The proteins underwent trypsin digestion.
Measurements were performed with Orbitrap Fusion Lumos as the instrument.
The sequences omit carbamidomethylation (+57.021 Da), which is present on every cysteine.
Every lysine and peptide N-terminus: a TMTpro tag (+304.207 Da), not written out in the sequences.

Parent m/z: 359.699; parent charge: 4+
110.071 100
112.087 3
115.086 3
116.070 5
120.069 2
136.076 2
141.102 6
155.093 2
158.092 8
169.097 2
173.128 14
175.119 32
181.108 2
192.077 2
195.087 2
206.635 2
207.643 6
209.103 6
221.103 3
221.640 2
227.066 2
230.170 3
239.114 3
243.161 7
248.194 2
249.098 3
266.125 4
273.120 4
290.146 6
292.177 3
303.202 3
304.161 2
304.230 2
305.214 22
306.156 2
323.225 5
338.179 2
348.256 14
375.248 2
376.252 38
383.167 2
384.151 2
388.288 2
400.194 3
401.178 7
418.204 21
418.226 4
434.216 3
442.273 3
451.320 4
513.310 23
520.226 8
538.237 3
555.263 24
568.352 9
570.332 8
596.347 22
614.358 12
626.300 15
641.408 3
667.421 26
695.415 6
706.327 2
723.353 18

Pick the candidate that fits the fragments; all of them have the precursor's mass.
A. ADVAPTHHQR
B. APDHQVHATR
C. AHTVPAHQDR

Candidate C.

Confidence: 0.99
Fragment matches: {"175.119": "y1 +R", "290.146": "y2 +D", "418.204": "y3 +Q", "555.263": "y4 +H", "626.300": "y5 +A", "723.353": "y6 +P", "376.252": "b1 +A", "513.310": "b2 +H", "614.358": "b3 +T", "158.092": "y1-NH3", "273.120": "y2-NH3", "400.194": "y3-H2O", "401.178": "y3-NH3", "538.237": "y4-NH3", "706.327": "y6-NH3", "596.347": "b3-H2O", "695.415": "b4-H2O", "348.256": "a1", "141.102": "internal PA-CO", "169.097": "internal PA", "181.108": "internal AH-CO", "209.103": "internal AH", "221.103": "internal HT-H2O", "239.114": "internal HT", "266.125": "internal HQ", "306.156": "internal PAH", "338.179": "internal HTV", "434.216": "internal PAHQ", "110.071": "H immonium", "112.087": "R-NH3 immonium", "305.214": "whole tag"}